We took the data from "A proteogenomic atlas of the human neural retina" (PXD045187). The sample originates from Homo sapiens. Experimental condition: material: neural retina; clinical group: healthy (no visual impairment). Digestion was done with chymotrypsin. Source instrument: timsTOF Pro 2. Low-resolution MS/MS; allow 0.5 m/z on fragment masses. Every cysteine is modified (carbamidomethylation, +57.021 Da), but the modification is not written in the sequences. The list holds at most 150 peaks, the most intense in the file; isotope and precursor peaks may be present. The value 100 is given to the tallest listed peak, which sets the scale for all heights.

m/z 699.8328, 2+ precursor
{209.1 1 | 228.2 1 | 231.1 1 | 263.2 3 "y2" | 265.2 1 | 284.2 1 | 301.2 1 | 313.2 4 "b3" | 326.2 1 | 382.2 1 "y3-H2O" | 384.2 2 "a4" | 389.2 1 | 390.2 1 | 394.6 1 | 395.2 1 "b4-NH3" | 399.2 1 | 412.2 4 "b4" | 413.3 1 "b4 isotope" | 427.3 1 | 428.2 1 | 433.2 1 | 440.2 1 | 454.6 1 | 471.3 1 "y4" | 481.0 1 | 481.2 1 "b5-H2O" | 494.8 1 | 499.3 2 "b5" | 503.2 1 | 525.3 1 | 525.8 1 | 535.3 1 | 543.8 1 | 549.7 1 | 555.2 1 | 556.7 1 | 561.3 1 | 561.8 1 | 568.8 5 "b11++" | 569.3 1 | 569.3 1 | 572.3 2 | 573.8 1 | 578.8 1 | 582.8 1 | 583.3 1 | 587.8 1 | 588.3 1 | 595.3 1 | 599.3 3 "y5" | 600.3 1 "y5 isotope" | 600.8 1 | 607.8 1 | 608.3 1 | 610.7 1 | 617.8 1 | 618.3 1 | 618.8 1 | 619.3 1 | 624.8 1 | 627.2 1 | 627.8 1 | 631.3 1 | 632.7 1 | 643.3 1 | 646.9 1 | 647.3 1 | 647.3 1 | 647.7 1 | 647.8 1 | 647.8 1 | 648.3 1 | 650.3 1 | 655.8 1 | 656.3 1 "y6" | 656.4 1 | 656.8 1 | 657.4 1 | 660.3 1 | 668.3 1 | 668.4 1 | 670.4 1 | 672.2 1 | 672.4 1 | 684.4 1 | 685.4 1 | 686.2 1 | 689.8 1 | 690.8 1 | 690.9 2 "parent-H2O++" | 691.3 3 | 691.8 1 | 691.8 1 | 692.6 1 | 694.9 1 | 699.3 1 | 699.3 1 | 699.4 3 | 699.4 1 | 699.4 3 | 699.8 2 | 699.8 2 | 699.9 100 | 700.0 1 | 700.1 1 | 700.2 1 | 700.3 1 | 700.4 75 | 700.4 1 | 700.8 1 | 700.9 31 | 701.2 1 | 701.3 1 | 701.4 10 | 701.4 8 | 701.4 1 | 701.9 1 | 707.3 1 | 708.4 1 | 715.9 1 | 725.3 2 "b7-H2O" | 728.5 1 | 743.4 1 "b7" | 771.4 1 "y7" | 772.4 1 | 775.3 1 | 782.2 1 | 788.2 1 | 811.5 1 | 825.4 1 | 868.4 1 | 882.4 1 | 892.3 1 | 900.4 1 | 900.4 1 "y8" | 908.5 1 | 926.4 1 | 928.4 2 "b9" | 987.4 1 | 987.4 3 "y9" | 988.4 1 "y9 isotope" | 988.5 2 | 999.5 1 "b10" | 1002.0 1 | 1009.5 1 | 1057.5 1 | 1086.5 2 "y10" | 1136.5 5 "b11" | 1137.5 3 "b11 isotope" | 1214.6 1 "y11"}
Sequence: SPQVSEDGKAHPF (0.99)
PTMs: none
Molecular formula: C61H91N17O21
Precursor error: -4.6 ppm
Matched intensity: 14%
From protein: PDZ and LIM domain protein 3 (PDLIM3, Q53GG5)
Location: 89-101
Taxon: Homo sapiens